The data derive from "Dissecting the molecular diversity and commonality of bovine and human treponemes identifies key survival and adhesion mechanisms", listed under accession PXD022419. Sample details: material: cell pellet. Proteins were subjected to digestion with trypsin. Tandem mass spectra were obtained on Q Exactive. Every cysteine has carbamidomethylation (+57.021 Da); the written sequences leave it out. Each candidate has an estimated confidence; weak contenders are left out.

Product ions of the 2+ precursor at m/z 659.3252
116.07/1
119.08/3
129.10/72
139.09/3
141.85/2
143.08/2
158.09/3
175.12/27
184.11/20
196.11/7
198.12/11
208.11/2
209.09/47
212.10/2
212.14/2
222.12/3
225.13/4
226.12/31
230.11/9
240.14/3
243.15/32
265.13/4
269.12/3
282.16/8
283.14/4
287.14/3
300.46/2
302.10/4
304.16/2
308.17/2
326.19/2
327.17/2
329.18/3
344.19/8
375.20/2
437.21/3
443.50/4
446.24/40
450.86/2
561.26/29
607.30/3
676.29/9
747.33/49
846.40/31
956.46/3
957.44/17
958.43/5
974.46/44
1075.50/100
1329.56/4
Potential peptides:
#1 NKTQVADDAAER	0.99
Molecular formula: C52H88N18O22 | Monoisotopic mass: 1316.6321 Da | Error: +2.9 ppm | Share of listed intensity explained: 67% | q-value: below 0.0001 | Protein match: F420-0--gamma-glutamyl ligase (FUT82_04200, A0A0B7GWU1) | Protein positions: 345-356 | Order not fixed by the main ion series: N1-K2
Ion assignments:
m/z 175.12: y1
m/z 304.16: y2
m/z 446.24: y4
m/z 561.26: y5
m/z 676.29: y6
m/z 747.33: y7
m/z 846.40: y8
m/z 974.46: y9
m/z 1075.50: y10
m/z 243.15: b2
m/z 344.19: b3
m/z 158.09: y1-NH3
m/z 287.14: y2-NH3
m/z 957.44: y9-NH3
m/z 225.13: b2-H2O
m/z 226.12: b2-NH3
m/z 326.19: b3-H2O
m/z 327.17: b3-NH3
m/z 143.08: AA internal
m/z 212.10: TQ-H2O internal
m/z 230.11: TQ internal
m/z 302.10: ADD internal
m/z 329.18: TQV internal